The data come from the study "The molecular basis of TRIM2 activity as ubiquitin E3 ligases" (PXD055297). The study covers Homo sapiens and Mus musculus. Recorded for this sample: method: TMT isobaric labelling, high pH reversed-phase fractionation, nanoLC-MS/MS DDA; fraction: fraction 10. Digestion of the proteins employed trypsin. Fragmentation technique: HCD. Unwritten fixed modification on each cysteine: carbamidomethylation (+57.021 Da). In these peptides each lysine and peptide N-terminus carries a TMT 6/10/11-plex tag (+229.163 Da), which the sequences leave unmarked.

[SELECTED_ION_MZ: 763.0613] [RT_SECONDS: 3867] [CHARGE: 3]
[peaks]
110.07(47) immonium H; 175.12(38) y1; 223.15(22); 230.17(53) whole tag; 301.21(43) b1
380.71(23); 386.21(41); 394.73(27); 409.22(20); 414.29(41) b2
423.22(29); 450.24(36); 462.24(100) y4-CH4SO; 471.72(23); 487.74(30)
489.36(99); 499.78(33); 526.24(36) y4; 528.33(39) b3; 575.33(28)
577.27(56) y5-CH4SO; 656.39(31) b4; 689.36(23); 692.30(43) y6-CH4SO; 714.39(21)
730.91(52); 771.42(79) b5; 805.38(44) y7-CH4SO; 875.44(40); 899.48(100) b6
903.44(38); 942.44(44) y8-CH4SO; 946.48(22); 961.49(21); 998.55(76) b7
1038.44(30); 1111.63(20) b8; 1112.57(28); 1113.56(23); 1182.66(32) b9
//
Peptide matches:
* ALNQDQVIAVHIDN(+0.98)GFM(+15.99)R | 98%
Modifications: deamidation on N14 and oxidation on M17; Precursor error: -0.4 ppm; Backbone bonds with an ion: 11 of 17; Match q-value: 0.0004; Organism: Mus musculus; Observed mass: 2286.162 Da; Order not fixed by the main ion series: V10-N14, G15-M17